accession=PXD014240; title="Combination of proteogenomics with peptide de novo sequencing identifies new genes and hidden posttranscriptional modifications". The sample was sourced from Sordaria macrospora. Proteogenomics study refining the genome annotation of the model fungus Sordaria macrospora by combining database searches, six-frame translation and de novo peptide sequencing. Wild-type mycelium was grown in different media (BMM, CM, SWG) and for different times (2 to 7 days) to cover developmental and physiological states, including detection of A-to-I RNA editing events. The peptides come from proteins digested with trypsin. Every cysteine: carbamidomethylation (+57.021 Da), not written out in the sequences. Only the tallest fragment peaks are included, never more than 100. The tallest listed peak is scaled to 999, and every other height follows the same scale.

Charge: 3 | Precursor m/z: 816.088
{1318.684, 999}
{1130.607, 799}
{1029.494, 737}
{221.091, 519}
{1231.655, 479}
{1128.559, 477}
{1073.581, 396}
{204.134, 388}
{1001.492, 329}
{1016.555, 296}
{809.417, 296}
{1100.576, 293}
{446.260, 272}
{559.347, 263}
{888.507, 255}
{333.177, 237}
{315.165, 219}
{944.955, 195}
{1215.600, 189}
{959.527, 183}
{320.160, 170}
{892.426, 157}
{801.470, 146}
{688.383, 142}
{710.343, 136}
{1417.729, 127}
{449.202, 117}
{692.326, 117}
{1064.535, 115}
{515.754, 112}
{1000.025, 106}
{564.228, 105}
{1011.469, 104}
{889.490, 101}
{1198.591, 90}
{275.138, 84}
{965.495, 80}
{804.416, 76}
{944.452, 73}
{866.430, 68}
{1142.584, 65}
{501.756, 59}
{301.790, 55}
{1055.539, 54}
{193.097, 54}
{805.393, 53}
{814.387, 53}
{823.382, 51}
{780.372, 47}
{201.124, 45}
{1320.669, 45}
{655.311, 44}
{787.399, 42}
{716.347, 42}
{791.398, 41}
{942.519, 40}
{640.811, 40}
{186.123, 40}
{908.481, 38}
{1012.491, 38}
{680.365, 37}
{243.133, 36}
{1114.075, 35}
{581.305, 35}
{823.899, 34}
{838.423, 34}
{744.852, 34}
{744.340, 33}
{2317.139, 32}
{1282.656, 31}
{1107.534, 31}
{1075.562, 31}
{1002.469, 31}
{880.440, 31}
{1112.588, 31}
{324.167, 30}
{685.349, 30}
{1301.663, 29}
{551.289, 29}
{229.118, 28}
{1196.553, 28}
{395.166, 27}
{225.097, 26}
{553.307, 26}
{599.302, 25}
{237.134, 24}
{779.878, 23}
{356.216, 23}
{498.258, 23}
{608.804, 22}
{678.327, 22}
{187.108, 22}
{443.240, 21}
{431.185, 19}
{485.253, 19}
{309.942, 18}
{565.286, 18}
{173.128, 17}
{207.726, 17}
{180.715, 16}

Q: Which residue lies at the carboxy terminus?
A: K, that is, lysine.

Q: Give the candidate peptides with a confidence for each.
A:
1. YGVEDKLSHVSTGGGASLELLEGK (0.99)

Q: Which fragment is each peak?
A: 1318.684 is y14, 1130.607 is y12, 1029.494 is b9, 221.091 is b2, 1231.655 is y13, 1128.559 is b10, 1073.581 is y11, 204.134 is y2, 1016.555 is y10, 1100.576 is a10, 446.260 is y4, 559.347 is y5, 888.507 is y8, 333.177 is y3, 315.165 is y3-H2O, 1215.600 is b11, 959.527 is y9, 320.160 is b3, 892.426 is b8, 801.470 is y7, 688.383 is y6, 1417.729 is y15, 449.202 is b4, 692.326 is b6, 564.228 is b5, 1011.469 is b9-H2O, 1198.591 is b11-NH3, 944.452 is b19^2, 1055.539 is y21-NH3^2, 193.097 is a2, 814.387 is b17-H2O^2, 823.382 is b17^2, 201.124 is internal-LS, 787.399 is b7-H2O, 942.519 is y9-NH3, 186.123 is y2-H2O, 1012.491 is b9-NH3, 243.133 is internal-LE, 1112.588 is y12-H2O, 324.167 is internal-SHV, 1301.663 is y14-NH3, 229.118 is internal-VE, 225.097 is internal-SH, 599.302 is b11-H2O^2, 237.134 is internal-HV, 779.878 is b16^2, 356.216 is internal-LEL, 678.327 is b13-H2O^2, 187.108 is y2-NH3, 431.185 is b4-H2O, 173.128 is internal-LS-CO

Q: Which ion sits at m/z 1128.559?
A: At m/z 1128.559 the ion is b10, which denotes the first 10 residues (YGVEDKLSHV), charge 1+.

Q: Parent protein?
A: Phosphoglycerate kinase (SMACR_03048, A0A8S8ZW14), residues 383 to 406.

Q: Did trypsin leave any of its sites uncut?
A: 1 missed: after K6.